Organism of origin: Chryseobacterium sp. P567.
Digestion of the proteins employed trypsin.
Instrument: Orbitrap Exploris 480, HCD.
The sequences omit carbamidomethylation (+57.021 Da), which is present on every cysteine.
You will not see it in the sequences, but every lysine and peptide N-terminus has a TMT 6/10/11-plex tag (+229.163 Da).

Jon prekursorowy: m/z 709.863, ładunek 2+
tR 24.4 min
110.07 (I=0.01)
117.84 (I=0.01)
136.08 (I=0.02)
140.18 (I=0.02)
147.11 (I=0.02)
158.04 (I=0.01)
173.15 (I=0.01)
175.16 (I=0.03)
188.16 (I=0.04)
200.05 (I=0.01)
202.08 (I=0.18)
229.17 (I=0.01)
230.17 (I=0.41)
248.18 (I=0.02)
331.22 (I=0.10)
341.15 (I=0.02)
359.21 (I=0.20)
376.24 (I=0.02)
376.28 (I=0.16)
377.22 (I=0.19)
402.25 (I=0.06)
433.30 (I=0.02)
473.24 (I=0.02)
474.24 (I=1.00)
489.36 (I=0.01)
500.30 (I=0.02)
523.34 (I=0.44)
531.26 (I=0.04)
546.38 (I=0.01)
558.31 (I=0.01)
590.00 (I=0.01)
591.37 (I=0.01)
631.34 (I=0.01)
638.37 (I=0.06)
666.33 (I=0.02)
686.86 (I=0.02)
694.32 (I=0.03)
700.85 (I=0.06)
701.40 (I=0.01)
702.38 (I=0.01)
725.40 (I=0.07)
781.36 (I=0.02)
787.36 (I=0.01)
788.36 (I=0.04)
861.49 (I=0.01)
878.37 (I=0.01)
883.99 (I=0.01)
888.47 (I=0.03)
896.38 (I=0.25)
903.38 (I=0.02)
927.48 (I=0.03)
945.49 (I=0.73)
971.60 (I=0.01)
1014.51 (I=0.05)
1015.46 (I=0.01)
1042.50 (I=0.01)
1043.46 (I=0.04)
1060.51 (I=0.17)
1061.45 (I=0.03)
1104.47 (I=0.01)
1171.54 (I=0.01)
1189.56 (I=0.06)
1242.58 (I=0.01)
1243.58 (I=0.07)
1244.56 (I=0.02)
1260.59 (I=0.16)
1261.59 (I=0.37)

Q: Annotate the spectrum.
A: 376.28 y1 +K, 523.34 y2 +F, 638.37 y3 +D, 725.40 y4 +S, 888.47 y5 +Y, 945.49 y6 +G, 1060.51 y7 +N(+0.98), 359.21 b1 +E, 474.24 b2 +N(+0.98), 531.26 b3 +G, 694.32 b4 +Y, 781.36 b5 +S, 896.38 b6 +D, 1043.46 b7 +F, 927.48 y6-H2O, 1042.50 y7-H2O, 878.37 b6-H2O, 331.22 a1, 666.33 a4, 700.85 p-H2O^2+, 136.08 Imm-Y, 230.17 cleaved tag

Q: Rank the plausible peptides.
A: {"EN(+0.98)GYSDFK": 0.99}

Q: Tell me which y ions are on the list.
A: y1, y2, y3, y4, y5, y6 and y7.

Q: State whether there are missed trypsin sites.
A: It has none.